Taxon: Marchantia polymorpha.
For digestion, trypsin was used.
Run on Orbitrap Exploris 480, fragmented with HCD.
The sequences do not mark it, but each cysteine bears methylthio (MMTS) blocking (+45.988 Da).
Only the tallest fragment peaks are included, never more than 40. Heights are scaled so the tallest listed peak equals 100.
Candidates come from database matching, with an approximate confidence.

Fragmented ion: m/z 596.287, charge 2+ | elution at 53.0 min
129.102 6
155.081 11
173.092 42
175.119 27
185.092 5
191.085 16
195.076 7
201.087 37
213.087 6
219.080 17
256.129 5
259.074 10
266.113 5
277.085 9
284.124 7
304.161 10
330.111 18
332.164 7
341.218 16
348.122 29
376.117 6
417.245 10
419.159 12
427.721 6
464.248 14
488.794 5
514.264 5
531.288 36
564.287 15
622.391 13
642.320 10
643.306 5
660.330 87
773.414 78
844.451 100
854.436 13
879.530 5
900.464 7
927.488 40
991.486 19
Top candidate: AEM(ox)ALENLER (very high)
PTMs: oxidation on M3
Matched intensity: 83%
Cleavages seen: 8 of 9
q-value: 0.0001
From protein: RING-type E3 ubiquitin transferase (AXG93_4876s1120, A0A176WDT8)
Position in protein: 530-539
Annotation:
  844.451 y7
  660.330 y5
  773.414 y6
  173.092 a2
  927.488 y8-CH4SO
  201.087 b2
  531.288 y4
  348.122 b3
  175.119 y1
  991.486 y8
  330.111 b3-H2O
  219.080 int M(ox)A
  191.085 int M(ox)A-CO
  564.287 precursor-CH4SO 2+
  419.159 b4
  642.320 y5-H2O
  259.074 int EM(ox)-H2O
  417.245 y3
  304.161 y2
  277.085 int EM(ox)
  332.164 int M(ox)AL
  284.124 b3-CH4SO
  643.306 y5-NH3
  514.264 y4-NH3